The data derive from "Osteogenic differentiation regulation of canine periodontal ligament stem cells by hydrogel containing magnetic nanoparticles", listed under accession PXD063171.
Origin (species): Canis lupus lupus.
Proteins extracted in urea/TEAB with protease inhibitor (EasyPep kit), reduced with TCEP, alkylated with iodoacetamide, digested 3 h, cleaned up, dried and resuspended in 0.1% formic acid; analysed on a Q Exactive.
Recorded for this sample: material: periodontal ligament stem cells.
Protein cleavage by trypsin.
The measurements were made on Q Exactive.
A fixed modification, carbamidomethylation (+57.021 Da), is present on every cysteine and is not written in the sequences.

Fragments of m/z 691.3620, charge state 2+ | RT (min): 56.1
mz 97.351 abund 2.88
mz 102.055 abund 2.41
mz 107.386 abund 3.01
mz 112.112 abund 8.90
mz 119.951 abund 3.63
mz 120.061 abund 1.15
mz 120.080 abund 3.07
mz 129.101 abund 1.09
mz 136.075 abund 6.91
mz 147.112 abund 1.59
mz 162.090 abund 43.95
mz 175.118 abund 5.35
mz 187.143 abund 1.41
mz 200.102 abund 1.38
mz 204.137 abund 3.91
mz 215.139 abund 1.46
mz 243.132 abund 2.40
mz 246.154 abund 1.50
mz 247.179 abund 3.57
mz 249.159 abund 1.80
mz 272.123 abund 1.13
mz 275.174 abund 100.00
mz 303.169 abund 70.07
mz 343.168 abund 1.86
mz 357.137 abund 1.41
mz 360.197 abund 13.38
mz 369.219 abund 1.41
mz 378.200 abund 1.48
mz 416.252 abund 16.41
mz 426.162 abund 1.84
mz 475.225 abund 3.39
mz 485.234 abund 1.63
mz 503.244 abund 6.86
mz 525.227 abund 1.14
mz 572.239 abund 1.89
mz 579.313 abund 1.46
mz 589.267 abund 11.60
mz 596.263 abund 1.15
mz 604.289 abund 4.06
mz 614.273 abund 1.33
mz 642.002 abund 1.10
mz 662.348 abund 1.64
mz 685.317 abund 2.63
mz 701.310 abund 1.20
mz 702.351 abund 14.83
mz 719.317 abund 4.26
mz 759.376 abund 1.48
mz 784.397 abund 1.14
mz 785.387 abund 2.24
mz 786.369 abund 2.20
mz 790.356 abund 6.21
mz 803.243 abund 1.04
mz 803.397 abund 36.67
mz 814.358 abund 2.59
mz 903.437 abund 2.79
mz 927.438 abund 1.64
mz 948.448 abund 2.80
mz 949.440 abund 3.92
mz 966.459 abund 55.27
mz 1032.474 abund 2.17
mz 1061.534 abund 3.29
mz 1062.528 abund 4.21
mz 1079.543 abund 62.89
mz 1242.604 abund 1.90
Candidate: (+26.02)-IYLYTLNDNAR
Reliability: 0.85
Alternative assignments: something unlisted, probability 0.15
Modifications: an acetaldehyde adduct on the N-terminus
Calculated mass: 1380.7038 Da
Precursor mass error: +4.1 ppm
Bonds covered: 10 of 10
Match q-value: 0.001
Order taken from the database: none
Fragment annotation: 112.11 a1, 136.08 immonium Y, 175.12 y1, 187.14 int(TL-CO), 215.14 int(TL), 246.15 y2, 275.17 a2, 303.17 b2, 343.17 y3-NH3, 360.20 y3, 378.20 int(LYT), 416.25 b3, 475.23 y4, 572.24 y5-NH3, 579.31 b4, 589.27 y5, 662.35 b5-H2O, 685.32 y6-NH3, 702.35 y6, 785.39 y7-H2O, 786.37 y7-NH3, 803.40 y7, 948.45 y8-H2O, 949.44 y8-NH3, 966.46 y8, 1061.53 y9-H2O, 1079.54 y9, 1242.60 y10